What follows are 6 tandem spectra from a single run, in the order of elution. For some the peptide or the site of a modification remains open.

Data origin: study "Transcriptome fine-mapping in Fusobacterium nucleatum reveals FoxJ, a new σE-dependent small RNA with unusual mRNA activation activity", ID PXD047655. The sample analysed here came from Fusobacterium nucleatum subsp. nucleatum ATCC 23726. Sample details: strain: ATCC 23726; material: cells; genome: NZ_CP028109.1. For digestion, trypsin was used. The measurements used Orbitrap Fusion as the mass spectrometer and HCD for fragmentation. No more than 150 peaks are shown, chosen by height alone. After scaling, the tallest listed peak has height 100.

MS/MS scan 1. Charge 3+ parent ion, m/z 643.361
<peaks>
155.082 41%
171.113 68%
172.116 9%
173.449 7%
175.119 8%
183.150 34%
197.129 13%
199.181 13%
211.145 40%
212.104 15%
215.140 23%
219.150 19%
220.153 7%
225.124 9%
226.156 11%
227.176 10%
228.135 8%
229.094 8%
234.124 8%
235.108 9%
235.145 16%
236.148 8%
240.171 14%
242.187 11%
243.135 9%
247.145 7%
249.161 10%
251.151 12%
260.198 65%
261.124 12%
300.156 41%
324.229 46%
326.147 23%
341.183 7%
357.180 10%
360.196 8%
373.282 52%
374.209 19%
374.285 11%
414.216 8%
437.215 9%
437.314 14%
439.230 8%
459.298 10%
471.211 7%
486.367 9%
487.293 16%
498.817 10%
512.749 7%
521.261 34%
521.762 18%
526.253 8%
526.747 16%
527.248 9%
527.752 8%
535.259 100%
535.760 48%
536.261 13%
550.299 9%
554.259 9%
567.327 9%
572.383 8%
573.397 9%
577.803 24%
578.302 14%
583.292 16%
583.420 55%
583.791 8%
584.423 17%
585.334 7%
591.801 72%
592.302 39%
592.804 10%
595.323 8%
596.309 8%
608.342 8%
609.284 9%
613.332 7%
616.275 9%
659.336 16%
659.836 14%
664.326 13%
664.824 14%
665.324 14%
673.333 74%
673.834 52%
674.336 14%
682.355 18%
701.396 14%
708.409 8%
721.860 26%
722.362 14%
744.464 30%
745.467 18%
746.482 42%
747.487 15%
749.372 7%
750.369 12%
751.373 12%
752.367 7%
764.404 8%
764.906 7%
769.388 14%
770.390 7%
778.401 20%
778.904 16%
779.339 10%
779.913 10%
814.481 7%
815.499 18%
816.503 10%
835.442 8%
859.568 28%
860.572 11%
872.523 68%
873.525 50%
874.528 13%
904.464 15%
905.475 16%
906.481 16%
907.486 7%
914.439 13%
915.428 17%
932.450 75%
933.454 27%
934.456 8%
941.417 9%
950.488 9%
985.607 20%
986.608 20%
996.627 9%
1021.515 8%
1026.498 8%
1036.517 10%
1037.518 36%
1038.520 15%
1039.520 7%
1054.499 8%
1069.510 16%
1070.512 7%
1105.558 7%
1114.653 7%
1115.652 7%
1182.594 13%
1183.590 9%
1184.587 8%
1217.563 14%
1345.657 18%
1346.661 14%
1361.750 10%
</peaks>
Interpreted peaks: 183.150 is PI-CO internal, 199.181 is IL-CO internal, 211.145 is PI internal, 212.104 is PN internal, 226.156 is b2, 227.176 is IL internal, 228.135 is NL internal, 229.094 is NN internal, 242.187 is y2-H2O, 251.151 is HL internal, 260.198 is y2, 261.124 is YP internal, 324.229 is PIL internal, 326.147 is PNN internal, 373.282 is y3, 374.209 is LYP internal, 374.285 is y3 M+1, 414.216 is YHL internal, 437.215 is b4-NH3, 437.314 is PILL internal, 439.230 is PNNL internal, 486.367 is y4, 487.293 is LYPI internal, 498.817 is y8 2+, 526.253 is b9-H2O 2+, 526.747 is b9-NH3 2+, 527.248 is b9-NH3 2+ M+1, 527.752 is b9-NH3 2+ M+2, 535.259 is b9 2+, 535.760 is b9 2+ M+1, 536.261 is b9 2+ M+2, 550.299 is b5-NH3, 554.259 is PNNLN[+0.9840] internal, 567.327 is b5, 583.292 is b10-NH3 2+, 583.420 is y5, 583.791 is b10-NH3 2+ M+1, 584.423 is y5 M+1, 591.801 is b10 2+, 592.302 is b10 2+ M+1, 592.804 is b10 2+ M+2, 664.326 is b11-H2O 2+, 664.824 is b11-NH3 2+, 665.324 is b6-NH3, 673.333 is b11 2+, 673.834 is b11 2+ M+1, 674.336 is b11 2+ M+2, 682.355 is b6, 721.860 is b12 2+, 722.362 is b12 2+ M+1, 746.482 is y6, 747.487 is y6 M+1, 751.373 is b7-H2O, 752.367 is b7-NH3, 769.388 is b7, 770.390 is b7 M+1, 778.401 is b13 2+, 778.904 is b13 2+ M+1, 859.568 is y7, 860.572 is y7 M+1, 914.439 is b8-H2O, 915.428 is b8-NH3, 932.450 is b8, 933.454 is b8 M+1, 934.456 is b8 M+2, 996.627 is y8, 1069.510 is b9, 1070.512 is b9 M+1, 1182.594 is b10, 1183.590 is b10 M+1, 1184.587 is b10 M+2, 1345.657 is b11, 1346.661 is b11 M+1, 1361.750 is y11
Best match: KPNNLN[+0.9840]SYHLYPILLK [98%]
Molecular formula: C91H142N22O24 | Calculated monoisotopic mass: 1927.0567 Da | Protein: UDP-4-keto-6-deoxy-N-acetylglucosamine 4-aminotransferase (pseC, D5RFF7)

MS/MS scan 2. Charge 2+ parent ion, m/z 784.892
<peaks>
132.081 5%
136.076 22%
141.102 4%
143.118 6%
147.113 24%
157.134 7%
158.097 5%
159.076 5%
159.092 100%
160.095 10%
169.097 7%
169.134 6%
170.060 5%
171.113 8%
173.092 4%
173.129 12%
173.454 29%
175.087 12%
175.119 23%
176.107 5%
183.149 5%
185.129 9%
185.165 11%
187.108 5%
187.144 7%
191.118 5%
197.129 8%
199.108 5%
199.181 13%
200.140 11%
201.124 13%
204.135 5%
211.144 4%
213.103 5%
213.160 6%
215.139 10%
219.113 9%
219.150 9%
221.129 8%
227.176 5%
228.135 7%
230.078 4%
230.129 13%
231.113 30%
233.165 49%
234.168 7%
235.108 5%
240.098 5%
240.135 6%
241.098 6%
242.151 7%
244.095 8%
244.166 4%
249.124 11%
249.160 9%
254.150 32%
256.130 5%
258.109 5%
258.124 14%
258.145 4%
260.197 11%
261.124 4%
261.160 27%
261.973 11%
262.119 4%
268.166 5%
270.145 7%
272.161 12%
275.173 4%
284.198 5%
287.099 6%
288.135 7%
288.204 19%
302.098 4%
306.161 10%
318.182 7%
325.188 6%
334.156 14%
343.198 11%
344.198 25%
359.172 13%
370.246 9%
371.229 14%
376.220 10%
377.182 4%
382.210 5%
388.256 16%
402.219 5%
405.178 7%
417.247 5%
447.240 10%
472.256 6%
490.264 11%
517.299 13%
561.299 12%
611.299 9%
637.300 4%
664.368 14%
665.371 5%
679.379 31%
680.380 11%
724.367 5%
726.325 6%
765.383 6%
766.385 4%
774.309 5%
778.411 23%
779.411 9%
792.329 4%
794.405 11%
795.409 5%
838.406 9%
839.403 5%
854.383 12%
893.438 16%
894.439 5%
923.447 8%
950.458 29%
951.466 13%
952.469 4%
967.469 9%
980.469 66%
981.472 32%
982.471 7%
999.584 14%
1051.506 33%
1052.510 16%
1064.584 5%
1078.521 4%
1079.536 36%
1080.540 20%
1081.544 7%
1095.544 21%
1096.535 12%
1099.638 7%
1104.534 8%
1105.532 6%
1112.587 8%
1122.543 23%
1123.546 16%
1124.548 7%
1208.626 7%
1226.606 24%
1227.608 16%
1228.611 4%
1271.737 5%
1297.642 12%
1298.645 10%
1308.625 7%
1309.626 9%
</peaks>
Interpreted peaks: 147.113 is y1, 159.092 is imm. W, 160.095 is imm. W M+1, 233.165 is a2, 234.168 is a2 M+1, 260.197 is y2, 261.160 is b2, 287.099 is GN[+0.9840]N internal, 359.172 is WAT internal, 370.246 is y3-H2O, 371.229 is y3-NH3, 388.256 is y3, 405.178 is FEQ internal, 447.240 is b3, 517.299 is y4, 664.368 is y5, 665.371 is y5 M+1, 778.411 is y6, 779.411 is y6 M+1, 893.438 is y7, 894.439 is y7 M+1, 950.458 is y8, 951.466 is y8 M+1, 952.469 is y8 M+2, 1051.506 is y9, 1052.510 is y9 M+1, 1104.534 is y10-H2O, 1105.532 is y10-H2O M+1, 1122.543 is y10, 1123.546 is y10 M+1, 1124.548 is y10 M+2, 1308.625 is y11, 1309.626 is y11 M+1
Best match: IFWATGN[+0.9840]NFEQLK [95%]
Molecular formula: C74H105N17O21 | Calculated monoisotopic mass: 1567.7671 Da | Protein: UDP-N-acetylglucosamine--N-acetylmuramyl-(pentapeptide) pyrophosphoryl-undecaprenol N-acetylglucosamine transferase (murG, Q8R5N5)

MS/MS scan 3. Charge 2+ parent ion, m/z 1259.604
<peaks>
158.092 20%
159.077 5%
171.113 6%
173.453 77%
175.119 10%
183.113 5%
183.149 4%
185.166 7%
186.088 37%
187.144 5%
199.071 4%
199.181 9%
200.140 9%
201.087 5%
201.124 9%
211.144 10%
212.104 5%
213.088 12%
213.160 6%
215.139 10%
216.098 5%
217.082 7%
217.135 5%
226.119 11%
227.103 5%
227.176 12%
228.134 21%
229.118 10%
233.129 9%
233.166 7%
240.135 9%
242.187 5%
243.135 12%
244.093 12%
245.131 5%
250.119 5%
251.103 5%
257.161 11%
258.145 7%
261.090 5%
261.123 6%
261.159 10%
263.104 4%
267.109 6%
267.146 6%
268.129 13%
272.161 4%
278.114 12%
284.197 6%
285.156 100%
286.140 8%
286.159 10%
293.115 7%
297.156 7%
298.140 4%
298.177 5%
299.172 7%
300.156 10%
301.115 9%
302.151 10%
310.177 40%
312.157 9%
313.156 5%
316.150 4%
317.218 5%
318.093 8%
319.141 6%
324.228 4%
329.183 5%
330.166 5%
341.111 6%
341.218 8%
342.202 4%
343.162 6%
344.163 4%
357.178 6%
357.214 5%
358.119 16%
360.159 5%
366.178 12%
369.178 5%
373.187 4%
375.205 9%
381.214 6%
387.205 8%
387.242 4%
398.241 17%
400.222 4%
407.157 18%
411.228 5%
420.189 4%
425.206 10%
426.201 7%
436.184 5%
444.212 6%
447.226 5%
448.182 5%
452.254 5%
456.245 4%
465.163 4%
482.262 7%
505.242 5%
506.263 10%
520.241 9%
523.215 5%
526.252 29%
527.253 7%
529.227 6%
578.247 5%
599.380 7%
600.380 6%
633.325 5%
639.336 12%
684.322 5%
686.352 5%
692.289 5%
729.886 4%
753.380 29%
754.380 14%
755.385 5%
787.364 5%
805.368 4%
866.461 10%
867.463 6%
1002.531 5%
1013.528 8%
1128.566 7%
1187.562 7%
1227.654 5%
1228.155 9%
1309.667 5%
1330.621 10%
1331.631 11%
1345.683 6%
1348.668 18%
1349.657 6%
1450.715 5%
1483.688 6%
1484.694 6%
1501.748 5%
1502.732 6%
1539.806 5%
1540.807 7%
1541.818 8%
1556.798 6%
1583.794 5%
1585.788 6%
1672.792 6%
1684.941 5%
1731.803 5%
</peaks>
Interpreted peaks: 158.092 is a2, 186.088 is b2, 240.135 is GIS-H2O internal, 257.161 is a3, 258.145 is GIS internal, 267.146 is b3-H2O, 268.129 is b3-NH3, 284.197 is AVI internal, 285.156 is b3, 286.140 is N[+0.9840]GI internal, 286.159 is b3 M+1, 298.140 is ISD-H2O internal, 301.115 is GNE internal, 310.177 is y2, 312.157 is ITD-H2O internal, 316.150 is ISD internal, 318.093 is SDD internal, 319.141 is FGN internal, 329.183 is NIT internal, 330.166 is ITD internal, 341.218 is INI internal, 343.162 is GN[+0.9840]GI internal, 375.205 is FIN internal, 381.214 is b4-NH3, 398.241 is b4, 425.206 is y3, 444.212 is NITD internal, 448.182 is FGNE internal, 465.163 is SDDF internal, 526.252 is y4, 527.253 is y4 M+1, 639.336 is y5, 753.380 is y6, 754.380 is y6 M+1, 755.385 is y6 M+2, 866.461 is y7, 867.463 is y7 M+1, 1013.528 is y8, 1128.566 is y9, 1187.562 is b12, 1330.621 is y11, 1331.631 is y11 M+1, 1483.688 is y13-NH3, 1484.694 is y13-NH3 M+1
Best match: NAVIFGNEGN[+0.9840]GISDDFINITDYK selected as M+1 [45%]; else NAVIFGNEGNGISDDFINITDYK selected as M+2 [40%]; else none of these [15%]
Deamidation and a 13C precursor both add about 1 Da.
Protein: RNA methyltransferase, TrmH family (HMPREF0397_1551, D5REB6)

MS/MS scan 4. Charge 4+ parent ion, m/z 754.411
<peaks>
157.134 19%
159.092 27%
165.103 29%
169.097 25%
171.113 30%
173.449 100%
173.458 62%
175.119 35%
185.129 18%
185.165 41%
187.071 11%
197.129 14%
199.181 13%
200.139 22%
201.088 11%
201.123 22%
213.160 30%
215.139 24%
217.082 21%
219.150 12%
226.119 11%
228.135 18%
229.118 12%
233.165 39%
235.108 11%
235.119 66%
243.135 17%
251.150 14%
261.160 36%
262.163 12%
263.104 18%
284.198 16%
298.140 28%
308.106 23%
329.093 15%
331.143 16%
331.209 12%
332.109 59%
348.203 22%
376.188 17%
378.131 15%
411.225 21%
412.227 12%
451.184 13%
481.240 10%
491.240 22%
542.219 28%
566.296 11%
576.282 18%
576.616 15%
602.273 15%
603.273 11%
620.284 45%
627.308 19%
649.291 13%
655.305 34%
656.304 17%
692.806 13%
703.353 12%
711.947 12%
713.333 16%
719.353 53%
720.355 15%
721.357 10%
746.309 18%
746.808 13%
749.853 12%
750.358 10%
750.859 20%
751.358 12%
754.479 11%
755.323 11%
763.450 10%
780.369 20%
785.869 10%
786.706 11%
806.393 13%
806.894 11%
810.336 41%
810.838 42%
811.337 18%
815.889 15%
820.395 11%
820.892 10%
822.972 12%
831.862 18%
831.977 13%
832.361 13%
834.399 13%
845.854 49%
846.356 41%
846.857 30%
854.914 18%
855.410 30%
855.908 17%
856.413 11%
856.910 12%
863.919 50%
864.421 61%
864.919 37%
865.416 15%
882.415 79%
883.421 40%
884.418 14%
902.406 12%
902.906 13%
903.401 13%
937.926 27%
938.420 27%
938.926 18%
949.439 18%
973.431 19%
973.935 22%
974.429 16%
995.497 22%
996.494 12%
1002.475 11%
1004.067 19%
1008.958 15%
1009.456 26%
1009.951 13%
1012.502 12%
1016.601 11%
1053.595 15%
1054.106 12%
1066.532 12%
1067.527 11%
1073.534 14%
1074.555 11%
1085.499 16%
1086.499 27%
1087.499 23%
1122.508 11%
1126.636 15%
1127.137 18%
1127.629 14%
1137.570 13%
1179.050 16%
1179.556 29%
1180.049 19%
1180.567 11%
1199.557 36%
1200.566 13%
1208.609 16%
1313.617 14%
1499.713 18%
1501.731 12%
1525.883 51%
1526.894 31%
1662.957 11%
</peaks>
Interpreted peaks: 171.113 is b2, 649.291 is b6, 763.450 is y13 2+, 822.972 is y14-H2O 2+, 831.977 is y14 2+, 1016.601 is y8, 1126.636 is y19 2+, 1127.137 is y19 2+ M+1, 1127.629 is y19 2+ M+2, 1525.883 is y13, 1526.894 is y13 M+1, 1662.957 is y14
Best match: AVTDDFLFVTEIHPALVEEILKEEKK selected as M+1 [25%]; else none of these [75%]

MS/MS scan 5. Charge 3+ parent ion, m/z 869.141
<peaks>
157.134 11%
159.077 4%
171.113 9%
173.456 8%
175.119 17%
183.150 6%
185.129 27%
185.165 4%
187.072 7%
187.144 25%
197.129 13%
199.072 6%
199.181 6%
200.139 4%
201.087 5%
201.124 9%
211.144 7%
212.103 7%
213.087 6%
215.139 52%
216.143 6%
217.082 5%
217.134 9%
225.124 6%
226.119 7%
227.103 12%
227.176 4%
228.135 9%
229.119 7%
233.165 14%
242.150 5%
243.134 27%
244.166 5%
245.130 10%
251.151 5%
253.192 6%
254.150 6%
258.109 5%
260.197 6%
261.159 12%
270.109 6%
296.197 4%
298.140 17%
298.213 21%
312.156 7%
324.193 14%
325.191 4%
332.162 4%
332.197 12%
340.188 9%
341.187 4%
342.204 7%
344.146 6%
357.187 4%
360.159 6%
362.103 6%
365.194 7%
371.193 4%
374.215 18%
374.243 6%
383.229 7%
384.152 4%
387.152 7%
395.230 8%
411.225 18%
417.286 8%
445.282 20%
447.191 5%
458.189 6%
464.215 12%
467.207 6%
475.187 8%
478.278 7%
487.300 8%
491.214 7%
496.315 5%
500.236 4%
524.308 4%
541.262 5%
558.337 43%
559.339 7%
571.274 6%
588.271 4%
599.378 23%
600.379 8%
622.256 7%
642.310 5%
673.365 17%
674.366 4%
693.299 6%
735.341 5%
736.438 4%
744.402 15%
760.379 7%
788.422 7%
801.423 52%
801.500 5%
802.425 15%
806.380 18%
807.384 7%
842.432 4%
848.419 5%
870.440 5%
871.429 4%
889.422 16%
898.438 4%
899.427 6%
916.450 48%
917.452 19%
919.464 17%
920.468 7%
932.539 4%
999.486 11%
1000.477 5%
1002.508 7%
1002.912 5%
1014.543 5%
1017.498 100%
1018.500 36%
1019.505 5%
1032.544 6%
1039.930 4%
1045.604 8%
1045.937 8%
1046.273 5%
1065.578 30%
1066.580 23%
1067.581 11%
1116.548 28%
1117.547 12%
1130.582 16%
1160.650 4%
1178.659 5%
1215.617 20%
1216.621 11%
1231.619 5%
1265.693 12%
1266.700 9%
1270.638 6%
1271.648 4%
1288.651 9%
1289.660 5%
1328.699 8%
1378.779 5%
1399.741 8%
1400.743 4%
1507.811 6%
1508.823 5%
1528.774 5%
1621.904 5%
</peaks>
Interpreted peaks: 187.144 is y3 2+, 215.139 is a2, 216.143 is a2 M+1, 225.124 is b2-H2O, 243.134 is b2, 260.197 is y2, 324.193 is b3-H2O, 342.204 is b3, 395.230 is b4-H2O, 599.378 is y5, 600.379 is y5 M+1, 736.438 is y6, 1065.578 is y9, 1066.580 is y9 M+1, 1067.581 is y9 M+2, 1160.650 is y10-H2O, 1178.659 is y10, 1265.693 is y11, 1266.700 is y11 M+1, 1378.779 is y12, 1507.811 is y13, 1508.823 is y13 M+1
Best match: EIVAAGEEALIELSIPTMHPEIIK selected as M+2 [90%]
Molecular formula: C117H195N27O37S | Calculated monoisotopic mass: 2602.3928 Da | Protein: Ribonuclease Y (rny, Q8RHT2)

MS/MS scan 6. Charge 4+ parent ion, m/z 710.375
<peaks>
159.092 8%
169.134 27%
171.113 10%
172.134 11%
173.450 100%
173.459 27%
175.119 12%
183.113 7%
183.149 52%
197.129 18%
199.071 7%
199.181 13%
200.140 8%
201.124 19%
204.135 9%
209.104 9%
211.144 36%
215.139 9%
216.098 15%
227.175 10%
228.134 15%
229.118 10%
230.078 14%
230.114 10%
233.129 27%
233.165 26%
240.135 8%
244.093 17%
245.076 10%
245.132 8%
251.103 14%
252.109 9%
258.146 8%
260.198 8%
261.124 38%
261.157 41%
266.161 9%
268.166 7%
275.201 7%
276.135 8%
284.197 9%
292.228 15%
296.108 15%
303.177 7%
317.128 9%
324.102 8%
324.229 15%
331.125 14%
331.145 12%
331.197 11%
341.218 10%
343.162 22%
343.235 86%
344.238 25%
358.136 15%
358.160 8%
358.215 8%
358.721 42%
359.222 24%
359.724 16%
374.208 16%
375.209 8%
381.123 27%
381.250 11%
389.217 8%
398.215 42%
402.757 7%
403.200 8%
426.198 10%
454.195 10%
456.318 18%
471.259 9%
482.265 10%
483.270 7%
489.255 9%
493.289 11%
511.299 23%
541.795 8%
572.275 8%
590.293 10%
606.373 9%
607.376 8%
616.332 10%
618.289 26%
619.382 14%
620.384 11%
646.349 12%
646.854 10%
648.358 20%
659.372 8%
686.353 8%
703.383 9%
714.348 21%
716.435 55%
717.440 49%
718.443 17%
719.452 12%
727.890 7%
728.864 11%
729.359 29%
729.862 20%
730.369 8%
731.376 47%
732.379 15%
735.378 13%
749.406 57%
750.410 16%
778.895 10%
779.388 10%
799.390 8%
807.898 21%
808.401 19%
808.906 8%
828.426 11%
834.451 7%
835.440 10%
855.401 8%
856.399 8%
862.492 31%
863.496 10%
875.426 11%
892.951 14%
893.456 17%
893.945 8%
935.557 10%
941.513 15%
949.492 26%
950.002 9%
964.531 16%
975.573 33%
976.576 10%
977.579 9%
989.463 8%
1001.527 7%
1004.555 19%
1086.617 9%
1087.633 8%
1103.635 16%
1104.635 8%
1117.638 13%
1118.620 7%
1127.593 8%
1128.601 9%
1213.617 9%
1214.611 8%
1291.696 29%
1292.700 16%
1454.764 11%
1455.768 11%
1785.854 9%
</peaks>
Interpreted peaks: 204.135 is y2, 233.165 is a2, 252.109 is HGG internal, 261.157 is b2, 284.197 is ILG internal, 317.128 is GMQ internal, 324.229 is IPI internal, 331.145 is GLC[+57.0215] internal, 343.162 is N[+0.9840]NI internal, 358.136 is QN[+0.9840]N internal, 381.123 is C[+57.0215]YG internal, 381.250 is PILG internal, 389.217 is b3, 398.215 is y4, 489.255 is THLH internal, 511.299 is y5, 590.293 is a5, 618.289 is b5, 646.349 is y12 2+, 646.854 is y12 2+ M+1, 648.358 is y6, 703.383 is y19 3+, 714.348 is b6-NH3, 727.890 is y13 2+, 731.376 is b6, 732.379 is b6 M+1, 749.406 is y7, 750.410 is y7 M+1, 799.390 is y14-NH3 2+, 807.898 is y14 2+, 808.401 is y14 2+ M+1, 808.906 is y14 2+ M+2, 828.426 is b7, 862.492 is y8, 863.496 is y8 M+1, 892.951 is y16 2+, 893.456 is y16 2+ M+1, 941.513 is b8, 949.492 is y17 2+, 950.002 is y17 2+ M+1, 975.573 is y9, 976.576 is y9 M+1, 977.579 is y9 M+2, 1086.617 is y10-NH3, 1103.635 is y10, 1104.635 is y10 M+1, 1291.696 is y12, 1292.700 is y12 M+1, 1454.764 is y13, 1455.768 is y13 M+1
Best match: LFQN[+0.9840]NIPILGLC[+57.0215]YGMQLITHLHGGK [65%]; else LFQNN[+0.9840]IPILGLC[+57.0215]YGMQLITHLHGGK [30%]
Localization is not certain.
Protein: GMP synthase [glutamine-hydrolyzing] (guaA, Q8RDR4)